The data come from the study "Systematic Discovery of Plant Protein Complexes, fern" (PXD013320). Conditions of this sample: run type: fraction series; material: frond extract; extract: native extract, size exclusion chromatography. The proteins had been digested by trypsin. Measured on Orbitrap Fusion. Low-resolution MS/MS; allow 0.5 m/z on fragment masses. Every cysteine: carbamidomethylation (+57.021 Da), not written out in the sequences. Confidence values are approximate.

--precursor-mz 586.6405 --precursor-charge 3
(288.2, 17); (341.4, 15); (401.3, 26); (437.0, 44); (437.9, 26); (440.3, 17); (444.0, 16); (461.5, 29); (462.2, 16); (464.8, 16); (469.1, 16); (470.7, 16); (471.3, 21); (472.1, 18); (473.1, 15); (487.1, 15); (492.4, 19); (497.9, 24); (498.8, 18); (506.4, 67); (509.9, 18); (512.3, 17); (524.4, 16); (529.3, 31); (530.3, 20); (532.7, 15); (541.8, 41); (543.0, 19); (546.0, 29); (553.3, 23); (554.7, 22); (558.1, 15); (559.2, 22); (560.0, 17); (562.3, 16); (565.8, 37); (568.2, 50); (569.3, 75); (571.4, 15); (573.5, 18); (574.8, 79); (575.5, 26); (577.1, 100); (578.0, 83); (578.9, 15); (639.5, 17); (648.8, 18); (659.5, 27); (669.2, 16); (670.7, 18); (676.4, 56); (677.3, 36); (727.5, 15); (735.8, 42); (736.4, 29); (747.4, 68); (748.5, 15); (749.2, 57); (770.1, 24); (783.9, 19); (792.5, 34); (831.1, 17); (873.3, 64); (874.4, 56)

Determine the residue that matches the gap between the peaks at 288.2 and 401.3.
The two peaks differ by 113.1; this matches leucine or isoleucine (L/I), residue mass 113.1.

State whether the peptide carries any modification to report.
Reportable modification: yes; oxidation on M4 and oxidation on M11.

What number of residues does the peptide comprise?
15 residues in total.

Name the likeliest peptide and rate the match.
- LTHM[+15.9949]LVDNAAM[+15.9949]QLIR	high

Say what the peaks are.
288.2 is y2, 401.3 is y3, 470.7 is b8^2, 506.4 is b9^2, 524.4 is y9^2, 529.3 is y4, 541.8 is b10^2, 676.4 is y5, 735.8 is b13^2, 747.4 is y6, 748.5 is y6 isotope, 792.5 is b14^2

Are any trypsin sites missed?
There are none.

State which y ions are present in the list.
y2, y3, y4, y5, y6 and y9.

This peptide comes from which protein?
3-isopropylmalate dehydrogenase (KP509_37G068000, A0A8T2Q8P5), residues 282 to 296.